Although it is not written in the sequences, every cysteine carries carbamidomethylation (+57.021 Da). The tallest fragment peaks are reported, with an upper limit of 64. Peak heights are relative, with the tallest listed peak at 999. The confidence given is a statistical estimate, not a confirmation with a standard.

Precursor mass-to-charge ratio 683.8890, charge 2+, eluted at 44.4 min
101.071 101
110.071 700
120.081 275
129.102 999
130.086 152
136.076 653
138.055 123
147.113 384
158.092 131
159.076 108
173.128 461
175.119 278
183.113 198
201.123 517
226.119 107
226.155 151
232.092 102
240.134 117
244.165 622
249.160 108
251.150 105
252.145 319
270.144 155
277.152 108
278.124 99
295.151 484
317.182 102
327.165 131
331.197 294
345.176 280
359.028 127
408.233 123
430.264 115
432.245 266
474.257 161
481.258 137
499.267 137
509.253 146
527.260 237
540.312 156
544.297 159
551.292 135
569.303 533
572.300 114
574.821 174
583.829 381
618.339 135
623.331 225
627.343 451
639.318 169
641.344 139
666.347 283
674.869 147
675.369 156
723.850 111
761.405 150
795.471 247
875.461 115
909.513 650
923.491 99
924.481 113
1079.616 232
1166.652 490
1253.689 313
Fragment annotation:
y1 +K: 147.113
y2 +P: 244.165
y3 +S: 331.197
y4 +T: 432.245
y5 +H: 569.303
y7 +LL: 795.471
y8 +N: 909.513
y10 +GL: 1079.616
y10²⁺: 540.312
y11 +S: 1166.652
y11²⁺: 583.829
y12 +S: 1253.689
y12²⁺: 627.343
b2 +IS: 201.123
b4 +SG: 345.176
b6 +LN: 572.300
y1-H2O: 129.102
y1-NH3: 130.086
y2-H2O: 226.155
y5-H2O: 551.292
y11-H2O²⁺: 574.821
y12-H2O²⁺: 618.339
b2-H2O: 183.113
b3-H2O: 270.144
b4-H2O: 327.165
a2: 173.128
a4: 317.182
prec-NH3²⁺: 675.369
internal-SSG: 232.092
internal-LH: 251.150
immonium H: 110.071
First choice: ISSGLNLLHTSPK, probability 0.99
Modifications: none; Chemical formula: C60H103N17O19; Calculated monoisotopic mass: 1365.7616 Da; Mass error: +1.3 ppm; Intensity explained: 62%; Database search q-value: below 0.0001; Order taken from the database: none

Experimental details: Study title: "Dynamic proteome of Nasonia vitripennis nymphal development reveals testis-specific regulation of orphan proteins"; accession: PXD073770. Sample organism: Nasonia vitripennis. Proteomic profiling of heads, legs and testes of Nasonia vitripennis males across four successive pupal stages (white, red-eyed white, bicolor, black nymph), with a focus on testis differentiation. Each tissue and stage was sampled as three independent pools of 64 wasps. Protein cleavage by trypsin. Measured on Q Exactive HF.